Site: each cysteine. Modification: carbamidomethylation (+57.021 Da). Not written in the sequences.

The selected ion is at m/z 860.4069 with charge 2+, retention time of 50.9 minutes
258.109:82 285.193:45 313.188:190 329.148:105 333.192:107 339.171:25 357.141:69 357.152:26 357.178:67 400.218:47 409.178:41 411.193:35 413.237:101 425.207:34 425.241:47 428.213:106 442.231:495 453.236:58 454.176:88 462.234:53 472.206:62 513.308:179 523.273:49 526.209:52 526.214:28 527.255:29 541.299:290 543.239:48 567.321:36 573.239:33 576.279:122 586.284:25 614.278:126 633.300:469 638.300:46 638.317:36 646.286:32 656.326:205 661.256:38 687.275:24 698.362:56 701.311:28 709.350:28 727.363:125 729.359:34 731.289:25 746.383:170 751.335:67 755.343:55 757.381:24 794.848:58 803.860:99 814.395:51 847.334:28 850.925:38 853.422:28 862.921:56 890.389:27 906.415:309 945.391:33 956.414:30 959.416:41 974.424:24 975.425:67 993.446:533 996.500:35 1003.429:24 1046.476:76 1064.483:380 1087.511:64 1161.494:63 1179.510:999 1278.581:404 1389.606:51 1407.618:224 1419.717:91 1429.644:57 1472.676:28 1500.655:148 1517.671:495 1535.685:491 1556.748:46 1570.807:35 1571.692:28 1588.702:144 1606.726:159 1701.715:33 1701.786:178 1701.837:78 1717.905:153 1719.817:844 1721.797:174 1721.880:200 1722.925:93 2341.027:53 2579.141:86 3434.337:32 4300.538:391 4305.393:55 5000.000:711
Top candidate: IAQEVDASCLGNEWK - confident
Calculated monoisotopic mass: 1718.7934 Da
Measured neutral mass: 1718.799 Da
Order taken from the database: W14-K15
Fragment annotation: y10 (1179.510), y8 (993.446), b4 (442.231), y13-H2O (1517.671), y13 (1535.685), y5 (633.300), y11 (1278.581), y9 (1064.483), y7 (906.415), b5 (541.299), y12 (1407.618), b6 (656.326), b3 (313.188), a5 (513.308), y6 (746.383), y14 (1606.726), y14-H2O (1588.702), b7 (727.363), y4 (576.279), y2 (333.192), int AQEV (428.213), int AQE (329.148), y14^2 (803.860), int QE (258.109), y9-H2O (1046.476), int QEV (357.178), b10 (1087.511), y10-H2O (1161.494), int QEVD (472.206), y3 (462.234), y12-H2O (1389.606), b8 (814.395), a3 (285.193), b6-H2O (638.317), b4-NH3 (425.207), y6-NH3 (729.359), b9-H2O (956.414), b7-H2O (709.350), b9 (974.424)

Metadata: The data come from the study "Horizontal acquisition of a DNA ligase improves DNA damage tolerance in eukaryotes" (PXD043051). The material is from Adineta vaga. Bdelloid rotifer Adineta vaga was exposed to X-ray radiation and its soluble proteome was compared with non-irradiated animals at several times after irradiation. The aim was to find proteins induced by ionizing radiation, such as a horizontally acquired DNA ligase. Experimental condition: material: whole animal soluble protein extract. The digestion used trypsin. The mass spectrometer used for acquisition was timsTOF Pro.